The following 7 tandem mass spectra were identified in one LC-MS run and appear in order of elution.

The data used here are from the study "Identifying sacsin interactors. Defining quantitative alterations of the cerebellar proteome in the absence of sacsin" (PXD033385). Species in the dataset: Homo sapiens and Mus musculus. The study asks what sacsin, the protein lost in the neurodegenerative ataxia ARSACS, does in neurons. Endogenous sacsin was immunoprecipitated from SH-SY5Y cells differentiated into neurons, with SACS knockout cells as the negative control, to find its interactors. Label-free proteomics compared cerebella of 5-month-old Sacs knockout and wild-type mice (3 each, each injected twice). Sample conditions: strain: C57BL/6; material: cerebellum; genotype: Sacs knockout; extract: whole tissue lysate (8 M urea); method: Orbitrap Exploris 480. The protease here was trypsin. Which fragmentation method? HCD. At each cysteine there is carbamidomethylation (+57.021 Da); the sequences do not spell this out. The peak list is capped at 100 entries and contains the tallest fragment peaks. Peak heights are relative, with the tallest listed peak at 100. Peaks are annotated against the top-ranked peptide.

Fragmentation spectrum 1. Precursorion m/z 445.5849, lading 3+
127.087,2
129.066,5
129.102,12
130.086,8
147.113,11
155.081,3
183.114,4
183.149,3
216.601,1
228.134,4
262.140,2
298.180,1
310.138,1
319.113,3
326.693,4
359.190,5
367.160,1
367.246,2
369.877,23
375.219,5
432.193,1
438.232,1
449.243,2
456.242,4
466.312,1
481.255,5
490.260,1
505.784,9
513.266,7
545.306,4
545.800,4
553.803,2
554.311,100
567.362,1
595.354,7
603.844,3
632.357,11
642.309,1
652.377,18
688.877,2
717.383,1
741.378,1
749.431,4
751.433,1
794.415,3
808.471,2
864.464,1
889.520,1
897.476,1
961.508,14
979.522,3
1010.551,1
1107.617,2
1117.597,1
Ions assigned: int GP-CO at 127.087, b2 at 129.066, y1-H2O at 129.102, y1-NH3 at 130.086, y1 at 147.113, int GP at 155.081, b3 at 228.134, y2 at 262.140, int PPD at 310.138, y3 at 359.190, int GPPD at 367.160, int PLR at 367.246, y10^3 at 369.877, y4-H2O at 438.232, y8^2 at 449.243, y4 at 456.242, int VPLR at 466.312, y9^2 at 505.784, y5 at 513.266, y10-H2O^2 at 545.306, y10-NH3^2 at 545.800, y10^2 at 554.311, int PLRVE at 595.354, y11^2 at 603.844, y12^2 at 632.357, y6 at 642.309, int PLRVEG at 652.377, y7 at 741.378, y8 at 897.476, y10 at 1107.617
Putative peptide: AGVPLRVEGPPDK
Probability correct: 0.99
Also possible: none
Elemental formula: C59H99N17O18
Mass error: -1.9 ppm
Matched intensity: 79%
Organism: Mus musculus

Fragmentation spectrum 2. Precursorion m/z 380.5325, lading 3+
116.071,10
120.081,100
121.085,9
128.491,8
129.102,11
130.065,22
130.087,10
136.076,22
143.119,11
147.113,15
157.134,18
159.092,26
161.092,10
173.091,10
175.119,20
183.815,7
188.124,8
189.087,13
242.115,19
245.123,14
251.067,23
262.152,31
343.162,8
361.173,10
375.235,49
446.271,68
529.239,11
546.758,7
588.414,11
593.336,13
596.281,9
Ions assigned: F immonium at 120.081, F immonium iso1 at 121.085, W immonium at 159.092, a2 at 161.092, int AT at 173.091, y1 at 175.119, y3^2 at 188.124, b2 at 189.087, b3-H2O at 242.115, y2-NH3 at 245.123, y2 at 262.152, b4-H2O at 343.162, b4 at 361.173, y3 at 375.235, y4 at 446.271, b5-H2O at 529.239, y5 at 593.336
Putative peptide: TSATWFALSR
Probability correct: 0.99
Also possible: none
Elemental formula: C52H78N14O15
Mass error: -1.3 ppm
Matched intensity: 70%
Organism: Mus musculus

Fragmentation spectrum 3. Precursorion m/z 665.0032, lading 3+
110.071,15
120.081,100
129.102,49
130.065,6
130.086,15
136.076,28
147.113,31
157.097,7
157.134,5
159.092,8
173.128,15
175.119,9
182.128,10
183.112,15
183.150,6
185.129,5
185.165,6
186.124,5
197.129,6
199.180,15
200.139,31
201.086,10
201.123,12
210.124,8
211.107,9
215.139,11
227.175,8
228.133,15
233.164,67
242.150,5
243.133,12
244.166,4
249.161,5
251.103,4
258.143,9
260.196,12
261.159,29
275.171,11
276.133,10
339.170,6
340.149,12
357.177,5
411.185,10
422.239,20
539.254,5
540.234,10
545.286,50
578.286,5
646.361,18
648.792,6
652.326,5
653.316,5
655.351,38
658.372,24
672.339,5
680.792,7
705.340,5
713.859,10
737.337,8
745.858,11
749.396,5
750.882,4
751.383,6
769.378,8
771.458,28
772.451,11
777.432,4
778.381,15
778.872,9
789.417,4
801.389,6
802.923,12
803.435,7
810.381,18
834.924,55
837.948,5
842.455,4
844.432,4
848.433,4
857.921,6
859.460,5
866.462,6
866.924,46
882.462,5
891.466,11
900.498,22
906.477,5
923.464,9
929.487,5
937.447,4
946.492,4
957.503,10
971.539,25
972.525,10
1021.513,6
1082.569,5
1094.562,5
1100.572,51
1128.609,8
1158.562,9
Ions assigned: H immonium at 110.071, F immonium at 120.081, y1-H2O at 129.102, y1-NH3 at 130.086, y1 at 147.113, W immonium at 159.092, a2 at 233.164, y2 at 260.196, b2 at 261.159, y14^3 at 578.286, y11^2 at 672.339, y12-CH4SO^2 at 713.859, b12^2 at 737.337, y12^2 at 745.858, y6 at 777.432, y13-CH4SO^2 at 778.381, y13^2 at 810.381, y14-CH4SO^2 at 834.924, y14-H2O^2 at 857.921, y14^2 at 866.924, y15-CH4SO^2 at 891.466, y7 at 906.477, y15^2 at 923.464, y8-CH4SO at 957.503, y9-CH4SO at 1094.562, y9 at 1158.562
Putative peptide: FLLEM[+15.9949]GKHDEAWM[+15.9949]ILK
Probability correct: 0.99
Also possible: none
Elemental formula: C91H141N21O25S2
Mass error: +1.4 ppm
Matched intensity: 41%

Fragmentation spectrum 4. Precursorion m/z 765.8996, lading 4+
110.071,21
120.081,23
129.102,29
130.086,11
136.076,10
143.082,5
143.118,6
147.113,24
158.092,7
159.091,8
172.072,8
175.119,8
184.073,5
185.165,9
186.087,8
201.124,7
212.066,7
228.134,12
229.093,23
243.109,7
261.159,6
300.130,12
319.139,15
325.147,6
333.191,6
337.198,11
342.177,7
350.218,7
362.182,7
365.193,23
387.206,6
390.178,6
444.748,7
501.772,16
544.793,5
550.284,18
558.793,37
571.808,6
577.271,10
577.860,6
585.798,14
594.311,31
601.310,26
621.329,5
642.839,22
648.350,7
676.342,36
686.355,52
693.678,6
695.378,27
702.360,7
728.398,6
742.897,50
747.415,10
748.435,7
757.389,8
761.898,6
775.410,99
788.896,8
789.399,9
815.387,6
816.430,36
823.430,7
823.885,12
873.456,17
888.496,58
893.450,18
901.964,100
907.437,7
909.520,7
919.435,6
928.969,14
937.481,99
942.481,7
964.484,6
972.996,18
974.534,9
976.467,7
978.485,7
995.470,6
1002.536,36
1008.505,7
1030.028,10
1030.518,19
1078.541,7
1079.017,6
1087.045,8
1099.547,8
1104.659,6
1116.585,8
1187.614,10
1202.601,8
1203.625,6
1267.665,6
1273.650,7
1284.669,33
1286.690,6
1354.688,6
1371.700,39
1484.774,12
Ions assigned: H immonium at 110.071, F immonium at 120.081, y1-H2O at 129.102, y1-NH3 at 130.086, int AA at 143.082, a2 at 143.118, y1 at 147.113, int NA-CO at 158.092, W immonium at 159.091, int GN at 172.072, int NA at 186.087, int IS at 201.124, b3 at 228.134, int NN at 229.093, int AGN at 243.109, int FI at 261.159, int NNA at 300.130, int GNF at 319.139, y2 at 333.191, a4 at 337.198, int INN at 342.177, b4 at 365.193, int AGNF at 390.178, b9^2 at 444.748, b10^2 at 501.772, b11-NH3^2 at 550.284, b11^2 at 558.793, b6 at 577.271, b12-NH3^2 at 585.798, b12^2 at 594.311, y5 at 601.310, y11^2 at 642.839, a7 at 648.350, b7 at 676.342, y12^2 at 686.355, y6 at 702.360, y13^2 at 742.897, a8 at 747.415, b8 at 775.410, b16^2 at 788.896, b16^2 iso1 at 789.399, y14^2 at 816.430, y15^2 at 873.456, b9 at 888.496, y16-NH3^2 at 893.450, y16^2 at 901.964, b19-NH3^2 at 928.969, b19^2 at 937.481, y18-NH3^2 at 964.484, y18^2 at 972.996, b10 at 1002.536, y19^2 at 1030.028, y20^2 at 1087.045, b11-NH3 at 1099.547, b11 at 1116.585, b12 at 1187.614, y11 at 1284.669, y12 at 1371.700, y13 at 1484.774
Putative peptide: VAGHPDVVINNAAGNFISPSERLTPNGWK
Probability correct: 0.99
Also possible: none
Elemental formula: C136H210N40O41
Mass error: +3.8 ppm
Matched intensity: 80%
Organism: Mus musculus

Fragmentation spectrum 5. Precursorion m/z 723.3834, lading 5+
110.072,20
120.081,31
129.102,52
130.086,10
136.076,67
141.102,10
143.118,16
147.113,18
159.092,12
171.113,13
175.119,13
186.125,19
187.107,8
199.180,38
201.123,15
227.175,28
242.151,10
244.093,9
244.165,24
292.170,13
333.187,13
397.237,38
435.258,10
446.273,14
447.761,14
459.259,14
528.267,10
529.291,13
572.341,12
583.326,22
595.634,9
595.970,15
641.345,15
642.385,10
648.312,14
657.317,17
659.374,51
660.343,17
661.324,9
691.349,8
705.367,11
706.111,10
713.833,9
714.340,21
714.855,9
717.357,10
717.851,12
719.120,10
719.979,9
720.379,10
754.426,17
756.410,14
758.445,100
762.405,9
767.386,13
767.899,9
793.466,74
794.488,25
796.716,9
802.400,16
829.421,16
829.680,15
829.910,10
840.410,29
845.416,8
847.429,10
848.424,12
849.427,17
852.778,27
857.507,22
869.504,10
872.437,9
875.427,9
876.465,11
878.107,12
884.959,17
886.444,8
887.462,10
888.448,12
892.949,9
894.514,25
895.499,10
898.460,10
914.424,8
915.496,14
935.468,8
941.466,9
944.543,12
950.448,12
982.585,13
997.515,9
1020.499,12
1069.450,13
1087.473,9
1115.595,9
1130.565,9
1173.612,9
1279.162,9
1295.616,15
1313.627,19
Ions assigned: H immonium at 110.072, Y immonium at 136.076, b3-H2O^2 at 141.102, a2 at 143.118, b2 at 171.113, y1 at 175.119, y5^2 at 292.170, y3 at 333.187, y7^2 at 397.237, b8^2 at 435.258, y4 at 446.273, y8^2 at 447.761, b5 at 529.291, y5 at 583.326, y17^3 at 595.634, y17^3 iso1 at 595.970, b6 at 642.385, prec-NH3^5 at 719.979, y7 at 793.466, b24^3 at 852.778, b8 at 869.504, y17^2 at 892.949, y8 at 894.514, b9 at 982.585
Putative peptide: LGKTEIVQLLLQHM[+15.9949]AHPDAATTNGYTPLHISAR
Probability correct: 0.90
Also possible: none
Elemental formula: C159H258N46O48S
Mass error: -2.1 ppm
Matched intensity: 29%

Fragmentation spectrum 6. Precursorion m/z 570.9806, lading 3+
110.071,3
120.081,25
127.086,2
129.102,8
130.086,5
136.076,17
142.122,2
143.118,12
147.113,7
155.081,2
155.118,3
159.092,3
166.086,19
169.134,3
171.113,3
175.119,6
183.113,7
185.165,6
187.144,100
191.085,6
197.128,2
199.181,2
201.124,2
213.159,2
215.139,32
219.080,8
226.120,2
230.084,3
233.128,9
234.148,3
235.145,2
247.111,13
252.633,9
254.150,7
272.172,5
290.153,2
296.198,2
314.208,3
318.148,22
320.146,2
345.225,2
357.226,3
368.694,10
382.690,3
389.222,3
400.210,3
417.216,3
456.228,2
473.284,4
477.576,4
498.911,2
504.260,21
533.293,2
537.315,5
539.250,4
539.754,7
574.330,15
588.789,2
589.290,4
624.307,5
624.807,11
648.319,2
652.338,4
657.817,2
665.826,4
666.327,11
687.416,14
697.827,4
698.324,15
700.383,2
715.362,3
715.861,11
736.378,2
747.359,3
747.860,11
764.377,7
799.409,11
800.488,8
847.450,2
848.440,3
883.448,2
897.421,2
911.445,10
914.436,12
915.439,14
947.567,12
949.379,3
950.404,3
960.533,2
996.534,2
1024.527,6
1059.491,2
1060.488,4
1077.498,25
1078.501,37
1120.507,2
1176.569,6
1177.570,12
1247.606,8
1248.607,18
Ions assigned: F immonium at 120.081, Y immonium at 136.076, y1 at 175.119, b4^2 at 252.633, y3 at 345.225, b3 at 357.226, b6^2 at 382.690, b7^2 at 456.228, y4 at 473.284, b4 at 504.260, y5 at 574.330, y6 at 687.416, b6-CH4SO at 700.383, a6 at 736.378, b6 at 764.377, b7-CH4SO at 847.450, a7 at 883.448, b7 at 911.445, y8 at 947.567, b8-CH4SO at 960.533, a8 at 996.534, b8 at 1024.527
Putative peptide: RSLM[+15.9949]PYFLLTQAVR
Probability correct: 0.99
Also possible: none
Elemental formula: C78H127N21O20S
Mass error: -5.1 ppm
Matched intensity: 21%
Likely co-fragmented peptide: TLVM[+15.9949]AVYDFDRFSK/3 at m/z 569.95, with y1 at 147.113, b2 at 215.139, b3 at 314.208, y4 at 537.315, y5 at 652.338, y6 at 799.409, y7 at 914.436, y8 at 1077.498, y9 at 1176.569, y10 at 1247.606

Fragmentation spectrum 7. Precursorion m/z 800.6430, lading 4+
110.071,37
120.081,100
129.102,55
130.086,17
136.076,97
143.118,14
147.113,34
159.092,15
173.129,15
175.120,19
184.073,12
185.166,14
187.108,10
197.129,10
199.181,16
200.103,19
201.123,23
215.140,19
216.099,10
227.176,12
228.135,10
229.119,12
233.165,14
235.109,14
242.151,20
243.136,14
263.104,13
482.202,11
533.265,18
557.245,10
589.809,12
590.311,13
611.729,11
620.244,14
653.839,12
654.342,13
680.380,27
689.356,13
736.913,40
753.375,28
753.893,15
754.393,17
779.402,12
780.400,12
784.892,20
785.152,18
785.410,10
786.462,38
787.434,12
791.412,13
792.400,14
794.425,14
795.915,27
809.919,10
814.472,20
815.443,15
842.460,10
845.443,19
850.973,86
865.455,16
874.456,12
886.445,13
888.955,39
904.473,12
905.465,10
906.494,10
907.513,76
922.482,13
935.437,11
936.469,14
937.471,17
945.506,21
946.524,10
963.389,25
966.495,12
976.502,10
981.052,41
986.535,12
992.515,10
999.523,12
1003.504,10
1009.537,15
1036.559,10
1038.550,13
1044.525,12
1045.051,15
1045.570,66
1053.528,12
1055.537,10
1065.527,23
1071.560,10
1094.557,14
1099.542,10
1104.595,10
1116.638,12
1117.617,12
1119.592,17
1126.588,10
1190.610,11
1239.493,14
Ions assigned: F immonium at 120.081, Y immonium at 136.076, y1 at 175.120, b8^2 at 482.202, b5 at 557.245, b10-NH3^2 at 611.729, b10^2 at 620.244, y11^2 at 680.380, y12^2 at 736.913, y13^2 at 786.462, y14-NH3^2 at 842.460, y14^2 at 850.973, y15^2 at 907.513, b8 at 963.389, y16^2 at 981.052, y17-H2O^2 at 1036.559, y17^2 at 1045.570, b10 at 1239.493
Putative peptide: NRNGDENYM[+15.9949]EFLEVLTEQLDRVMLVR
Probability correct: 0.90
Also possible: none
Elemental formula: C136H219N39O46S2
Mass error: -0.3 ppm
Matched intensity: 36%
Organism: Mus musculus